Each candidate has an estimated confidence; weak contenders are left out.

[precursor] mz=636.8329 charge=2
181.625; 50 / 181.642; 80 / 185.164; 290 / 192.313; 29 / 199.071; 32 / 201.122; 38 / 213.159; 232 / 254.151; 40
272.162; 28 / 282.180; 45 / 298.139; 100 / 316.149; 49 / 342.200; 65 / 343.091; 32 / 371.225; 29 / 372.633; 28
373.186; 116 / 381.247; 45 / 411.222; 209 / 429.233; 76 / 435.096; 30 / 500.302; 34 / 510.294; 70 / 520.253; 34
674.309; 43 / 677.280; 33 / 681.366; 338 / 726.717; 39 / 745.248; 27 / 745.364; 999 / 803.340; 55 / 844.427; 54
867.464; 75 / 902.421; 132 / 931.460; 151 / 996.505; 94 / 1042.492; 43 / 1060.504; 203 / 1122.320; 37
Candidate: LVESVPQM[+15.9949]TPR (confidence 99%)
Mods: oxidation on M8 | Error: -2.5 ppm | Matched intensity: 76% | Bond coverage: 5 of 10 | Organism: Saccharomyces cerevisiae | Specificity: one end was not made by the enzyme | Residues whose order the peaks leave open: L1-V2, P6-Q7, M8-R11
Ion assignments: 520.253 (y4), 745.364 (y6 +PQ), 373.186 (y6^2), 844.427 (y7 +V), 931.460 (y8 +S), 1060.504 (y9 +E), 213.159 (b2 +LV), 342.200 (b3 +E), 429.233 (b4 +S), 316.149 (y5-NH3^2), 681.366 (y6-CH4SO), 867.464 (y8-CH4SO), 996.505 (y9-CH4SO), 1042.492 (y9-H2O), 411.222 (b4-H2O), 510.294 (b5-H2O), 185.164 (a2)

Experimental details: The sample material stems from Saccharomyces cerevisiae. Experimental condition: strain: BY4741; material: isolated vacuoles; genotype: wild type; time: stationary phase. Protein cleavage by trypsin. MS2 spectra: HCD, acquired on Orbitrap Eclipse.